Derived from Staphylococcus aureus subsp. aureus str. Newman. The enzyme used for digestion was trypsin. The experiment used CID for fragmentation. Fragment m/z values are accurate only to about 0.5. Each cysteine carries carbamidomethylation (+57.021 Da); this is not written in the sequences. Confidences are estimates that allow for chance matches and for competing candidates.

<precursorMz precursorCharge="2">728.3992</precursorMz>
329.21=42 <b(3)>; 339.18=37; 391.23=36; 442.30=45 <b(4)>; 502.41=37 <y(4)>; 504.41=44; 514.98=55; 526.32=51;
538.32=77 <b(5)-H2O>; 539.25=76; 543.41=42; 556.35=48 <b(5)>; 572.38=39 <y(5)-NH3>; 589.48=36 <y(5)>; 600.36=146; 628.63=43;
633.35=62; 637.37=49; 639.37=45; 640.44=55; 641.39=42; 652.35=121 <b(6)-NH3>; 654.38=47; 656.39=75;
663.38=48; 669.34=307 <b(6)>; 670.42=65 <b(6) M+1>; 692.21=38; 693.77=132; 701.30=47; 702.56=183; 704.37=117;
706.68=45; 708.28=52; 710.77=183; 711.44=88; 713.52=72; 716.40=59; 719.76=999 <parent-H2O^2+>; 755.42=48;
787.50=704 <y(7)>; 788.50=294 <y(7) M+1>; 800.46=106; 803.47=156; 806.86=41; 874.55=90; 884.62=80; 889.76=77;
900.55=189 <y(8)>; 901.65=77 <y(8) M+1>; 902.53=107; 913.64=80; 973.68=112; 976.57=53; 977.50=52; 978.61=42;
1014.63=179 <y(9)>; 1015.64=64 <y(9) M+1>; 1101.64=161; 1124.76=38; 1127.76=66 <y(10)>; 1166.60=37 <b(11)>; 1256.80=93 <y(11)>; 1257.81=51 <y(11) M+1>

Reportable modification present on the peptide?
The answer is no.

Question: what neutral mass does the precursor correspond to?
Taking the proton mass 1.00728 off the m/z and then multiplying by 2 gives 1454.784 Da.

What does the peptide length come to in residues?
It has 13 residues.

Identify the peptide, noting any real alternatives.
AQELNLPTSLVDR
Estimated probability: 90%
Alternatives: n/a

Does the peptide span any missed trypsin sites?
Zero.

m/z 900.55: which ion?
m/z: 900.55 | Ion: y(8) | Description: the last 8 residues (LPTSLVDR), charge 1+

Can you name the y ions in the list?
y4, y5, y7, y8, y9, y10 and y11.